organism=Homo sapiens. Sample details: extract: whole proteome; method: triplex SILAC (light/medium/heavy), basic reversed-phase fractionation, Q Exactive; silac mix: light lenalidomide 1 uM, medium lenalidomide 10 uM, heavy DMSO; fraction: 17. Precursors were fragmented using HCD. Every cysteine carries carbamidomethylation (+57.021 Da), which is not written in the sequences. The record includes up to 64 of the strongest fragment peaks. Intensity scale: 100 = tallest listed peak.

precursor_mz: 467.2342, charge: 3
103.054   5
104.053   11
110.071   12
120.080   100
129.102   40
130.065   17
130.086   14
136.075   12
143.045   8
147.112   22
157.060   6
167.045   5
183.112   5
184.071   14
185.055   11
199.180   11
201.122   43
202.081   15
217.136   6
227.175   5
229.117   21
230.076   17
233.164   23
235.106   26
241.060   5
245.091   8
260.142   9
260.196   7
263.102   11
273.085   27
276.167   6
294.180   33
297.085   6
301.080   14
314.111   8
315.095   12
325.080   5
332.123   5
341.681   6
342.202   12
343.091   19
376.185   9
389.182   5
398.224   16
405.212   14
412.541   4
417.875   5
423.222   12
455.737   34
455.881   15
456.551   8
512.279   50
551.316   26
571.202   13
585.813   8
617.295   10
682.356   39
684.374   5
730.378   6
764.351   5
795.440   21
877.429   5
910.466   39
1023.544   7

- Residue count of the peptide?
  The peptide is 11 residues long.

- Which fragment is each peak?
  [(147.112, "y_1 +K"), (294.180, "y_2 +F"), (423.222, "y_3 +E"), (551.316, "y_4 +K"), (682.356, "y_5 +M"), (341.681, "y_5 2+"), (795.440, "y_6 +I"), (398.224, "y_6 2+"), (910.466, "y_7 +D"), (455.737, "y_7 2+"), (1023.544, "y_8 +L"), (512.279, "y_8 2+"), (585.813, "y_9 2+ +F"), (230.076, "b_2 +ND"), (129.102, "y_1-H2O"), (130.086, "y_1-NH3"), (405.212, "y_3-H2O"), (202.081, "a_2"), (201.122, "int(LD-CO)"), (229.117, "int(LD)"), (235.106, "int(DF-CO)"), (260.142, "int(MK)"), (263.102, "int(DF)"), (342.202, "int(LDI)"), (376.185, "int(DFL)"), (389.182, "int(MKE)"), (104.053, "immonium M"), (120.080, "immonium F")]

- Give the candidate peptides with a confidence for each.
    NDFLDIMKEFK	confident, 99%

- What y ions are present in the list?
  y1, y2, y3, y4, y5, y6, y7, y8 and y9.

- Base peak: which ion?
  mz=120.080; ion=immonium F; description=the immonium ion of phenylalanine

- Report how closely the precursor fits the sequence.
  The calculated value is m/z 467.2357, and the resulting error is -3.3 ppm.